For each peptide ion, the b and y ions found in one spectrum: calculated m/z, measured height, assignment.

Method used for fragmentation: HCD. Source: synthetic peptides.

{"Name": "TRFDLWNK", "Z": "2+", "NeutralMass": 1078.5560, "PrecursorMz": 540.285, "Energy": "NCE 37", "mz": [147.1128,258.1561,260.6294,261.1557,317.1714,405.2245,410.2110,447.2350,467.2325,489.7614,520.2514,560.3191,633.3355,675.3461,819.4148,822.4145,933.4577], "ab": [22,7,1,26,1,2,2,4,1,1,100,3,56,1,22,2,11], "assignment": ["y1+","b2+","b4++","y2+","b5++","b3+","b6++","y3+","b7++","y7++","b4+","y4+","b5+","y5+","b6+","y6+","b7+"]}

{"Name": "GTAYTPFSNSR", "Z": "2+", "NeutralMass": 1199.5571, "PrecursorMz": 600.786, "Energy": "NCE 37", "mz": [159.0764,175.1190,230.1135,262.1510,305.6508,354.1772,376.1939,393.1768,404.7010,463.2259,494.2245,610.2944,707.3471,808.3948,971.4581,1042.4952], "ab": [5,6,4,3,1,12,2,1,2,11,2,14,100,24,13,5], "assignment": ["b2+","y1+","b3+","y2+","y5++","y6++","y3+","b4+","y7++","y4+","b5+","y5+","y6+","y7+","y8+","y9+"]}

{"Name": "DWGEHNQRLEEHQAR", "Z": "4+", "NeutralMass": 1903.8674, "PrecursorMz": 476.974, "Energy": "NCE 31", "mz": [175.1190,246.1561,256.1404,302.1135,320.6617,359.1350,374.2146,427.5533,473.2396,511.2736,516.2538,535.2610,583.8049,597.2874,633.2865,640.3162,640.8264,697.8078,709.3558,802.3878], "ab": [5,4,3,6,2,1,10,2,46,5,4,100,6,1,2,4,29,2,16,2], "assignment": ["y1+","y2+","y4++","b2+","y5++","b3+","y3+","y10+++","y11+++","y4+","y12+++","y13+++","y9++","y14+++","b10++","y5+","y10++","b11++","y11++","y13++"]}

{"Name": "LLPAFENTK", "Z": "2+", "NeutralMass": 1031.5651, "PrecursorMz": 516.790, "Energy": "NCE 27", "mz": [147.1128,227.1754,248.1605,319.6609,324.2282,362.2034,395.2653,403.7058,460.2478,491.2460,638.3144,709.3515,806.4043,919.4883], "ab": [1,7,1,1,1,1,1,100,1,1,8,6,27,1], "assignment": ["y1+","b2+","y2+","y5++","b3+","y3+","b4+","y7++","y8++","y4+","y5+","y6+","y7+","y8+"]}